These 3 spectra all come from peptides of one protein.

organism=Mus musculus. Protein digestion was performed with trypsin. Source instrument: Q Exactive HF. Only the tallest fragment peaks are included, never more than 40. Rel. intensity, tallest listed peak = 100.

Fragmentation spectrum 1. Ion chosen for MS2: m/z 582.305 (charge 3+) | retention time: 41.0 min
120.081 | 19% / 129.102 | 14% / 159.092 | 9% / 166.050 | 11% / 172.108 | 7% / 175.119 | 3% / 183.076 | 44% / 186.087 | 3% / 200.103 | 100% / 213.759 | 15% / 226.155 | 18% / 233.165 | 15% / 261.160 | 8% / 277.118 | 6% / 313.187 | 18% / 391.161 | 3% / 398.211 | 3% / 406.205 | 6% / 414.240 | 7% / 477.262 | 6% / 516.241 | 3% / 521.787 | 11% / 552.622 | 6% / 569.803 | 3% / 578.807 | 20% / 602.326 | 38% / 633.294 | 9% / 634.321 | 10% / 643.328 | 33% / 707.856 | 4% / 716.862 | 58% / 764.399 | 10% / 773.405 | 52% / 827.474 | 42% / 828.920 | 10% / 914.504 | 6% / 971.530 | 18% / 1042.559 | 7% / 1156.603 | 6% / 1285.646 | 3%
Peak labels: y1 +R (175.119), y4 +SSG (406.205), y6 +PV (602.326), y8 +PK (827.474), y8 2+ (414.240), y9 +S (914.504), y10 +G (971.530), y11 +A (1042.559), y11 2+ (521.787), y12 +N (1156.603), y12 2+ (578.807), y13 +E (1285.646), y13 2+ (643.328), y14 2+ +F (716.862), y15 2+ +L (773.405), b2 +AQ (200.103), b3 +L (313.187), y10-H2O 2+ (477.262), y12-H2O 2+ (569.803), y13-H2O 2+ (634.321), y14-H2O 2+ (707.856), y15-H2O 2+ (764.399), y16-NH3 2+ (828.920), b2-NH3 (183.076), a2 (172.108), internal NA (186.087), internal PK (226.155), internal LF-CO (233.165), internal LF (261.160), internal FE (277.118), internal FEN (391.161), imm(F) (120.081)
Ranked matches:
  AQLFENAGSPKPVSSGR - near certain, 99%

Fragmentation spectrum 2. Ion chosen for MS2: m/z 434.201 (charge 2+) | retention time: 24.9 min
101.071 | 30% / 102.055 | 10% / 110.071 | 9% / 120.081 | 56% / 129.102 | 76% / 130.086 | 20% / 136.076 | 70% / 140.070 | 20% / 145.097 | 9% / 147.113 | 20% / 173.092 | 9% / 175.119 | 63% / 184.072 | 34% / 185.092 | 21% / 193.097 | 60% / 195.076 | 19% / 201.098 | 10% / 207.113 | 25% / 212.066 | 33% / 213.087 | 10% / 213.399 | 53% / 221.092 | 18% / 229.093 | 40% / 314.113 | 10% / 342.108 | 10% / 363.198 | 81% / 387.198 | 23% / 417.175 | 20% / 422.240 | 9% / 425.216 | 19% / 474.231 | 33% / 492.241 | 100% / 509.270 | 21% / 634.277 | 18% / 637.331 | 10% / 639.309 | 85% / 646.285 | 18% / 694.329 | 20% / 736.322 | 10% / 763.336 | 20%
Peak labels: y1 +R (175.119), y3 +ST (363.198), y4 +E (492.241), y5 +F (639.309), b2 +NN (229.093), y4-H2O (474.231), y6-NH3 (736.322), b2-NH3 (212.066), a2 (201.098), imm(E) (102.055), imm(F) (120.081)
Ranked matches:
  NNFESTR - near certain, 99%

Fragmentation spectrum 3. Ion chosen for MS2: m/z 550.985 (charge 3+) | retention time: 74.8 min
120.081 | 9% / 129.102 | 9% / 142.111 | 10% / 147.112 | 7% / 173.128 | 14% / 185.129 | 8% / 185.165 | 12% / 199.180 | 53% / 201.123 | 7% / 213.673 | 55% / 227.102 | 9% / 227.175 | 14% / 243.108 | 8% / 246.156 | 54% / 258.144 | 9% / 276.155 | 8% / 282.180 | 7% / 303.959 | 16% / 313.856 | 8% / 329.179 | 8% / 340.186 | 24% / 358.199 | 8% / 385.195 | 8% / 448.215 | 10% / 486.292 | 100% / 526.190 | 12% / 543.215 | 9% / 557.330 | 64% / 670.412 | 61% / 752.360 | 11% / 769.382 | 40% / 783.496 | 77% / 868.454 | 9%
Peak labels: y1 +K (147.112), y2 +E (276.155), y4 +PL (486.292), y5 +A (557.330), y6 +I (670.412), y7 +L (783.496), b2 +LI (227.175), b7 (769.382), b8 +V (868.454), y1-H2O (129.102), y2-H2O (258.144), b7-NH3 (752.360), a2 (199.180), internal IA (185.129), internal QN (243.108), internal IAP (282.180), internal PLE (340.186)
Ranked matches:
  LIQNANDVLIAPLEK - near certain, 99%

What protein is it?
Rho GTPase-activating protein 42 (Arhgap42, B2RQE8).

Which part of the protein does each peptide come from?
LIQNANDVLIAPLEK (104-118), NNFESTR (203-209), AQLFENAGSPKPVSSGR (770-786).

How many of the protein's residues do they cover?
39 of 841 residues; coverage 5%.